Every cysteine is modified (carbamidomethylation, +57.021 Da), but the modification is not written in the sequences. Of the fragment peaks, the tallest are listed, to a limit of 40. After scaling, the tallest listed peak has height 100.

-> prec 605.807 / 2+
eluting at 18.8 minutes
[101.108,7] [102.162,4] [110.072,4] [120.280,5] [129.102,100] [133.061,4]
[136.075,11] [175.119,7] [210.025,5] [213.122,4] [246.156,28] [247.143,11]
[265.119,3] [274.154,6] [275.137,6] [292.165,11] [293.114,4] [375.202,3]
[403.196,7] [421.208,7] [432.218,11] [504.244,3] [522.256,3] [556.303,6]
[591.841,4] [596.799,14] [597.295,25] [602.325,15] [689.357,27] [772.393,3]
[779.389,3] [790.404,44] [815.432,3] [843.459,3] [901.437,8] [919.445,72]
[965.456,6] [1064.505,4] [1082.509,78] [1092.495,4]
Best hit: KYETSGIGEAR (confidence 99%)
Mods: none; Formula: C51H83N15O19; Calculated monoisotopic mass: 1209.5990 Da; Share of listed intensity explained: 73%; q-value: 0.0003; Protein: Syntaxin-binding protein 1 (STXBP1, P61764); Protein positions: 265-275; Observed mass: 1209.599 Da
What each peak is: 101.11 = a1, 136.08 = immonium Y, 175.12 = y1, 246.16 = y2, 265.12 = int YE-CO, 274.15 = b2-H2O, 275.14 = b2-NH3, 292.17 = b2, 293.11 = int YE, 375.20 = y3, 403.20 = b3-H2O, 421.21 = b3, 432.22 = y4, 504.24 = b4-H2O, 522.26 = b4, 596.80 = parent-H2O²⁺, 597.30 = parent-NH3²⁺, 602.33 = y6, 689.36 = y7, 772.39 = y8-H2O, 779.39 = b7, 790.40 = y8, 901.44 = y9-H2O, 919.45 = y9, 965.46 = b9, 1064.51 = y10-H2O, 1082.51 = y10

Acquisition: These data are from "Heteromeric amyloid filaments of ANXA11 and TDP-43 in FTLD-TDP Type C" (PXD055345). The sample originates from Homo sapiens. Sample conditions: material: prefrontal cortex, sarkosyl-insoluble filament extract; clinical group: FTLD-TDP type C; extract: sarkosyl-insoluble, chymotrypsin digest; fraction: 1. Proteolysis: chymotrypsin. Instrument: Q Exactive Plus (fragmentation by HCD).